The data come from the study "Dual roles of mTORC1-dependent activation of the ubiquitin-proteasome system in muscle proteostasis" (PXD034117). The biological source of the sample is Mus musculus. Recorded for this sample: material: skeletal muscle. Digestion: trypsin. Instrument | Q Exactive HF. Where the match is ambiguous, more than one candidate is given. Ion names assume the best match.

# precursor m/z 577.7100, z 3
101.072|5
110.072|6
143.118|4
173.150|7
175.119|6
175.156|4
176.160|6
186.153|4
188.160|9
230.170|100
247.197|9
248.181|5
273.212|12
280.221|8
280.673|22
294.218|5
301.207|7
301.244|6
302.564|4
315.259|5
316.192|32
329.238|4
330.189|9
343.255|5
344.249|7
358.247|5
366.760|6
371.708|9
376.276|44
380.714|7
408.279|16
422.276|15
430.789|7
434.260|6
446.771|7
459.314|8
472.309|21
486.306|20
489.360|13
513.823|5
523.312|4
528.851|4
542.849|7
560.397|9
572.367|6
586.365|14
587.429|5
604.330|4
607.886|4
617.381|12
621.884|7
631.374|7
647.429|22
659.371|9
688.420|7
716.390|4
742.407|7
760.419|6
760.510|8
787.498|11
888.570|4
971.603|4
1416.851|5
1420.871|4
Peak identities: y1 at 376.276 | y2 at 489.360 | y3 at 560.397 | y4 at 647.429 | y5 at 760.510 | y6 at 888.570 | b1 at 587.429 | b1²⁺ at 294.218 | b2²⁺ at 358.247 | b3²⁺ at 422.276 | b4 at 971.603 | b4²⁺ at 486.306 | b5²⁺ at 542.849 | b6²⁺ at 586.365 | b7²⁺ at 621.884 | Imm-Q at 101.072 | tag ion at 230.170
Plausible peptides:
1. (+229.16)-K(+229.16)QQQLSALK(+229.16) | near certain, 99%
Modified residues: a TMT 6/10/11-plex tag on the N-terminus, a TMT 6/10/11-plex tag on K1 and a TMT 6/10/11-plex tag on K9
Formula: C69[13C]12H142N17[15N]3O20
Calculated monoisotopic mass: 1730.1023 Da
Mass error: +3.4 ppm
Share of listed intensity explained: 44%
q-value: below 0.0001
Species: Mus musculus
Observed mass: 1730.108 Da
Stretches of unproven order: none